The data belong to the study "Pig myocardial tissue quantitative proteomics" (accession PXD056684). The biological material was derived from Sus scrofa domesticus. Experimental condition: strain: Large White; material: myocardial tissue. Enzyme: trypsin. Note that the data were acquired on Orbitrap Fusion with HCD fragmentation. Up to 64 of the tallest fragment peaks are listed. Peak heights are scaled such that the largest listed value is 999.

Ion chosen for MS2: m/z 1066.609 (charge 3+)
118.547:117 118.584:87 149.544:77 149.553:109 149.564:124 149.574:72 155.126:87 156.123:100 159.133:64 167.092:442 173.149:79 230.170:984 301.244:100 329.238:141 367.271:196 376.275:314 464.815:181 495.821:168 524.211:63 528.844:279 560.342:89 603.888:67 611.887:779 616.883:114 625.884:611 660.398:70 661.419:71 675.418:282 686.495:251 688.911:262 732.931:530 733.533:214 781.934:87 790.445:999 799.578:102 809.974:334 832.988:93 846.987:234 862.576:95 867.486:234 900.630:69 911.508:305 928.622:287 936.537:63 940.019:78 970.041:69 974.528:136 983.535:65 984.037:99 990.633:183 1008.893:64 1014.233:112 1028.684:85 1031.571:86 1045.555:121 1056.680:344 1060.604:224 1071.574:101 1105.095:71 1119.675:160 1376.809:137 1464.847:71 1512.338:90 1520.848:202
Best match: [TMT6plex]-VK[TMT6plex]LEQH[Carbamidomethyl]VDDLEGSLEQEK[TMT6plex]K[TMT6plex]
Match probability: 90%
PTMs: a TMT 6/10/11-plex tag on the N-terminus, a TMT 6/10/11-plex tag on K2, carbamidomethylation on H6, a TMT 6/10/11-plex tag on K18 and a TMT 6/10/11-plex tag on K19 | Molecular formula: C129[13C]16H241N31[15N]4O44 | Monoisotopic mass: 3196.8115 Da | Share of listed intensity explained: 75% | Bond coverage: 18 of 18 | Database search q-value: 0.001 | Neutral mass: 3196.805 Da
Explained peaks: tag ion (230.170), a1 (301.244), b1 (329.238), y2²⁺ (367.271), y1 (376.275), b4²⁺ (464.815), y4²⁺ (495.821), internal-H[Carbamidomethyl]VDD (524.211), b5²⁺ (528.844), y5²⁺ (560.342), y6²⁺ (616.883), b6²⁺ (625.884), y7²⁺ (660.398), b7²⁺ (675.418), b2 (686.495), y8²⁺ (688.911), b8²⁺ (732.931), y2 (733.533), b9-NH3²⁺ (781.934), b9²⁺ (790.445), b3 (799.578), y10²⁺ (809.974), b10²⁺ (846.987), y3 (862.576), y11²⁺ (867.486), a4 (900.630), b11²⁺ (911.508), b4 (928.622), b12²⁺ (940.019), y13²⁺ (974.528), b13²⁺ (983.535), b13²⁺ 13C (984.037), y4 (990.633), a5 (1028.684), b14-NH3²⁺ (1031.571), b5 (1056.680), precursor-H2O³⁺ (1060.604), y14²⁺ (1071.574), y5 (1119.675), y8 (1376.809), b8 (1464.847)